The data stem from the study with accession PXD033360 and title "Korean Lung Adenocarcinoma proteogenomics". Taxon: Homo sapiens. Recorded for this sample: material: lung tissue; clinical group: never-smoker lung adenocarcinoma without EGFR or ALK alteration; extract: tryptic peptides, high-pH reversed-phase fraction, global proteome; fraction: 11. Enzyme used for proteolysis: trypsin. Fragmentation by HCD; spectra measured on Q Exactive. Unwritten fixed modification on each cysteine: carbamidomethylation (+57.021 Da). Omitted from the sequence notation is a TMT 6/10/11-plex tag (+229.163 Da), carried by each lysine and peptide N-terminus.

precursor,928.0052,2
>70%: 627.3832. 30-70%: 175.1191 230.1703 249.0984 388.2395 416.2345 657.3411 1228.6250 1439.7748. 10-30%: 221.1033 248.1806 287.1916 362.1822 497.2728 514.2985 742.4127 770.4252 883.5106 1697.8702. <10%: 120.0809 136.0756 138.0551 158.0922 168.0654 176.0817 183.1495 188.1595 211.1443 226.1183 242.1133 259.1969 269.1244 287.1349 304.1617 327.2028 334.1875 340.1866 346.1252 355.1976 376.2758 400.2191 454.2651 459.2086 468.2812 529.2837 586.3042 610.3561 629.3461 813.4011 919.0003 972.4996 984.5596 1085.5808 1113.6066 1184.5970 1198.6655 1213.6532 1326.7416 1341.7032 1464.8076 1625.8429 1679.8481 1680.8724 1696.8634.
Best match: GEP[Oxidation]GAILTEDIPLER
Reliability: good, 90%
Modifications: oxidation on P3; Precursor error: +1.1 ppm; Explained intensity: 73%; Backbone bonds with an ion: 13 of 14; Order not shown by the fragments: P12-L13
Explained peaks: 158.0922 = y1-NH3, 175.1191 = y1, 183.1495 = IP-CO internal, 211.1443 = IP internal, 230.1703 = tag ion, 242.1133 = P[Oxidation]GA internal, 259.1969 = a1, 287.1349 = y2-NH3, 287.1916 = b1, 304.1617 = y2, 340.1866 = PLE internal, 346.1252 = TED internal, 355.1976 = P[Oxidation]GAI internal, 388.2395 = a2, 400.2191 = y3-NH3, 416.2345 = b2, 459.2086 = LTED internal, 468.2812 = P[Oxidation]GAIL internal, 497.2728 = y4-NH3, 514.2985 = y4, 529.2837 = b3, 586.3042 = b4, 610.3561 = y5-NH3, 627.3832 = y5, 629.3461 = a5, 657.3411 = b5, 742.4127 = y6, 770.4252 = b6, 883.5106 = b7, 919.0003 = parent-H2O++, 972.4996 = y8, 984.5596 = b8, 1085.5808 = y9, 1113.6066 = b9, 1198.6655 = y10, 1228.6250 = b10, 1341.7032 = b11, 1439.7748 = y13